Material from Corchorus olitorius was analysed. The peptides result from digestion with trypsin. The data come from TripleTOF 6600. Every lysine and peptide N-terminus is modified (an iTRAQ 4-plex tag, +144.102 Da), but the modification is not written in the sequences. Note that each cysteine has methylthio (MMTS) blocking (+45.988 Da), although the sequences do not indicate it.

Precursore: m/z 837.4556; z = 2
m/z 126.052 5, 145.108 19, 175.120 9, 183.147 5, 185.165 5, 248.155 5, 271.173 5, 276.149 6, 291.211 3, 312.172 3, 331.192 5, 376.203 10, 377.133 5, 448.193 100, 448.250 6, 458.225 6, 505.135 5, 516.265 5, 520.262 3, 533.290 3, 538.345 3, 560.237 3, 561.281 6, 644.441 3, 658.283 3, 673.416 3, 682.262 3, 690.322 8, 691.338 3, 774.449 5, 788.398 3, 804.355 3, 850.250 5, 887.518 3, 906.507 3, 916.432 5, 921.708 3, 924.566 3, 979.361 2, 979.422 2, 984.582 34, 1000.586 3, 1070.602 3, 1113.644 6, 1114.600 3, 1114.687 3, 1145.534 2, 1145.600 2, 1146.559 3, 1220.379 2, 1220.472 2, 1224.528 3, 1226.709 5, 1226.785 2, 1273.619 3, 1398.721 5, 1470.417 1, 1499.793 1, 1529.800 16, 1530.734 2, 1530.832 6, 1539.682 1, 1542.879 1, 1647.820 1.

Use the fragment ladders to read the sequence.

At charge 2+, a precursor m/z of 837.4556 gives a neutral mass of 1672.897 Da.

y ions: C-terminus first, starting mass water plus a proton (19.018):
y1 175.120: +156.102 = R
y 673.416: +498.296 = a gap, not read here
y 774.449: +101.033 = T
y 887.518: +113.069 = L/I
y 984.582: +97.064 = P
y 1113.644: +129.062 = E
y 1226.709: +113.065 = L/I
From the final y ion to the full peptide (MH+): 447.19 = a gap, not read here

b series (read from the N-terminus; start 1.007, a proton):
b1 276.149: +275.142 = M with the terminal +144.10
b3 448.193: +172.044 = a gap, perhaps D + G
b4 561.281: +113.088 = L/I
b5 690.322: +129.041 = E
b 1273.619: +583.297 = a gap, not read here
b 1499.793: +226.174 = a gap consistent with L/I + L/I
The last b ion falls 156.10 short of MH+ minus water, which corresponds to R

The complement of y 673.416 lies 272.12 from b 1273.619: a gap, not read here

Reading, N- to C-terminus: M(172.044 Da)LEPLT(272.12 Da)(226.174 Da)R (unresolved stretches are given as masses). L = Leu or Ile.

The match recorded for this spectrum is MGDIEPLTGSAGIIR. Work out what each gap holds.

172.044 Da is GD, whose residues add up to 172.048.
272.12 Da is GSAG, whose residues add up to 272.112.
226.174 Da is II, whose residues add up to 226.168.
The whole peptide comes to 1672.894 Da, against 1672.897 measured.

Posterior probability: 0.99
Peak identities: 145.108 (intact tag), 175.120 (y1+), 248.155 (a1+), 271.173 (y2-NH3+), 276.149 (b1+), 448.193 (b3+), 533.290 (a4+), 561.281 (b4+), 673.416 (y7+), 690.322 (b5+), 774.449 (y8+), 887.518 (y9+), 984.582 (y10+), 1113.644 (y11+), 1145.534 (b10+), 1226.709 (y12+), 1273.619 (b12+), 1398.721 (y14+), 1499.793 (b14+)